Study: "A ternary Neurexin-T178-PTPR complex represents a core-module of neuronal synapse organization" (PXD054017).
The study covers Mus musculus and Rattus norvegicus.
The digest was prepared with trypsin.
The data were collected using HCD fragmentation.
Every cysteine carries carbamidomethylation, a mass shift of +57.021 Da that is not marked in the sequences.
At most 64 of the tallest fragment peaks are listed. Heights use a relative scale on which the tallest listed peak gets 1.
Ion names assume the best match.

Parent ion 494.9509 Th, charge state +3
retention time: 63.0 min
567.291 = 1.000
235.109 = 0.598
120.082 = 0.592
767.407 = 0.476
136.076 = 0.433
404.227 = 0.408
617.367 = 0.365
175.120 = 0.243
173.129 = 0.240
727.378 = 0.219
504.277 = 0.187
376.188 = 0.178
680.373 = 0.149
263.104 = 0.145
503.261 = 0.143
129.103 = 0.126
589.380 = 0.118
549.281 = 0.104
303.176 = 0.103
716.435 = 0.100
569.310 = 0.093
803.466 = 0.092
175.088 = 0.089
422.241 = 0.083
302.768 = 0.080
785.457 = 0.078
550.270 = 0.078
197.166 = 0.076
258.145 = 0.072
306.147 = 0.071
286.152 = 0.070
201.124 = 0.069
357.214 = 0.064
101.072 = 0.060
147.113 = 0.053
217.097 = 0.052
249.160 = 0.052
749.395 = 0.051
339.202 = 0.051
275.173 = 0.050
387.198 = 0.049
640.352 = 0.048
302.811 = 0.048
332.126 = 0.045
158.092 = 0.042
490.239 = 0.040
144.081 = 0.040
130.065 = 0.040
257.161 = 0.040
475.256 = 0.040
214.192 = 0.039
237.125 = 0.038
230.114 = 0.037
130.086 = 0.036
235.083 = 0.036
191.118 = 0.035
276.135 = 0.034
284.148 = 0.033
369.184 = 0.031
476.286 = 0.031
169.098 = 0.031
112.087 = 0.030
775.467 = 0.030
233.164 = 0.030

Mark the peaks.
{"Q immonium": 101.072, "R-NH3 immonium": 112.087, "F immonium": 120.082, "Y immonium": 136.076, "y1-NH3": 158.092, "int SI-CO": 173.129, "y1": 175.120, "int SI": 201.124, "a2": 214.192, "int TQ": 230.114, "int DF-CO": 235.109, "int DF": 263.104, "y4^2": 284.148, "y2-NH3": 286.152, "y2": 303.176, "b3-H2O": 339.202, "b3": 357.214, "int LDF": 376.188, "y3-NH3": 387.198, "y3": 404.227, "int DFLV": 475.256, "y4-H2O": 549.281, "y4": 567.291, "b5": 617.367, "y5": 680.373, "b6": 716.435, "y6-H2O": 749.395, "y6": 767.407, "b7-H2O": 785.457, "b7": 803.466}

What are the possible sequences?
KLDFLVSIYTQR
Confidence: 99%
Lower-ranked matches: none in contention

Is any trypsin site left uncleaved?
The sequence shows 1: after K1.

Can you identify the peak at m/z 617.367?
Ion b5 is the peak at m/z 617.367: the first 5 residues (KLDFL), charge 1+.

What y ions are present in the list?
y1, y2, y3, y4, y5 and y6.